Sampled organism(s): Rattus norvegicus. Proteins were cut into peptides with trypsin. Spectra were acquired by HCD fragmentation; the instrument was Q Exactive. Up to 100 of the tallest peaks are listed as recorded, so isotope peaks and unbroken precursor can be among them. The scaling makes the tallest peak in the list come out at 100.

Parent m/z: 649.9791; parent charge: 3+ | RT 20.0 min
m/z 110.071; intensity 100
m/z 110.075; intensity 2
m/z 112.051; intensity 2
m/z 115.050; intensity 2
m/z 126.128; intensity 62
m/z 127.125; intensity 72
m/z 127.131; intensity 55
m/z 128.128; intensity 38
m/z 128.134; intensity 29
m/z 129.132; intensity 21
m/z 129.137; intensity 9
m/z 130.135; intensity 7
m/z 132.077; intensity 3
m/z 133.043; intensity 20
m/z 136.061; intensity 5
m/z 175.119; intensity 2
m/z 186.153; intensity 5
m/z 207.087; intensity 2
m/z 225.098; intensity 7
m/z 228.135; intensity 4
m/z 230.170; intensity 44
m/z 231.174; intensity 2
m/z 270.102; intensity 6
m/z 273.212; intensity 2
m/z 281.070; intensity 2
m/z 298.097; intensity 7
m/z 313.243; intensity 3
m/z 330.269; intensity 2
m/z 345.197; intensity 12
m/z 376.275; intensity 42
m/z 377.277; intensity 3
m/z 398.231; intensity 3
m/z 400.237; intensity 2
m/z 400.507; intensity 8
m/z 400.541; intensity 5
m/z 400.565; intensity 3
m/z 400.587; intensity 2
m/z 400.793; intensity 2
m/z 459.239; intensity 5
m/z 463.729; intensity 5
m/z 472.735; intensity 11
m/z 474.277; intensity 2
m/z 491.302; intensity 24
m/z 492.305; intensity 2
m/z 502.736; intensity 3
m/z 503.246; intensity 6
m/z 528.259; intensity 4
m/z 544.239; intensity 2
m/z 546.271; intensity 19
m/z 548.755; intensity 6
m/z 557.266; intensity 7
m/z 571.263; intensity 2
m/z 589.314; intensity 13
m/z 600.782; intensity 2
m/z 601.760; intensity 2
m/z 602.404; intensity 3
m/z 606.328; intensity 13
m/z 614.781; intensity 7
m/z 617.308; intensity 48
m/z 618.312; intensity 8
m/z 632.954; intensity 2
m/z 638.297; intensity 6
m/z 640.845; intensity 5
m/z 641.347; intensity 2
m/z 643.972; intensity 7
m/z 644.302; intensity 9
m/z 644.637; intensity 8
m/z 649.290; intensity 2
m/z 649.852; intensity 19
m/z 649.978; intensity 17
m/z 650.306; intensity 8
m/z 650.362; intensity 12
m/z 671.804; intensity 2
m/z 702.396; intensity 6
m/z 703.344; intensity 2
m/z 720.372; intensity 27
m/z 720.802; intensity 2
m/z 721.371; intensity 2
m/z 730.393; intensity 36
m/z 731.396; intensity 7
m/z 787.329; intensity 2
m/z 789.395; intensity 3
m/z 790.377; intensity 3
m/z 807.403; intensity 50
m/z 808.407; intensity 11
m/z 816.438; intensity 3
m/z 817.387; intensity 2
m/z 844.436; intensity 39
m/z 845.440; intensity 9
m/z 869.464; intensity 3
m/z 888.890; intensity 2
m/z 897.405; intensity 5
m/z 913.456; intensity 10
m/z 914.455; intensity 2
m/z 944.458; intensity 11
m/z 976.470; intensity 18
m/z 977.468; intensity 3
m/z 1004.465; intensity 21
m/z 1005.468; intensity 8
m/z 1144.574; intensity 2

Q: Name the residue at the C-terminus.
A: Lysine, written K.

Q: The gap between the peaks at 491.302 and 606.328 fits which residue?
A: With a residue mass of 115.027, aspartate (D) matches the gap of 115.026.

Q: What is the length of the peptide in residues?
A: Length: 13 residues.

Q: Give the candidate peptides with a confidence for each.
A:
1. (tmt)-DNSALNC(cam)HSNDDK(tmt)	99%

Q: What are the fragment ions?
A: 376.275 y(1) | 491.302 y(2) | 606.328 y(3) | 720.372 y(4) | 807.403 y(5) | 944.458 y(6) | 472.735 y(6) 2+ | 345.197 b(1) | 459.239 b(2) | 546.271 b(3) | 617.308 b(4) | 730.393 b(5) | 844.436 b(6) | 1004.465 b(7) | 571.263 b(8) 2+ | 614.781 b(9) 2+ | 671.804 b(10) 2+ | 474.277 y(2)-NH3 | 703.344 y(4)-NH3 | 789.395 y(5)-H2O | 790.377 y(5)-NH3 | 463.729 y(6)-H2O 2+ | 544.239 y(7)-NH3 2+ | 528.259 b(3)-H2O | 720.802 b(11)-NH3 2+ | 589.314 a(4) | 702.396 a(5) | 816.438 a(6) | 976.470 a(7) | 643.972 prec-H2O 3+ | 649.978 prec 3+ | 207.087 internal HS-H2O | 225.098 internal HS | 228.135 internal LN | 270.102 internal C(cam)H-CO | 298.097 internal C(cam)H | 110.071 Imm-H | 133.043 Imm-C(cam) | 230.170 cleaved tag | 126.128 tag reporter | 127.125 tag reporter | 127.131 tag reporter | 128.128 tag reporter | 128.134 tag reporter | 129.132 tag reporter | 129.137 tag reporter | 130.135 tag reporter | 231.174 cleaved tag M+1 | 377.277 y(1) M+1 | 492.305 y(2) M+1 | 618.312 b(4) M+1 | 644.302 prec-H2O 3+ M+1 | 644.637 prec-H2O 3+ M+2 | 721.371 y(4) M+1 | 731.396 b(5) M+1 | 808.407 y(5) M+1 | 845.440 b(6) M+1 | 977.468 a(7) M+1 | 1005.468 b(7) M+1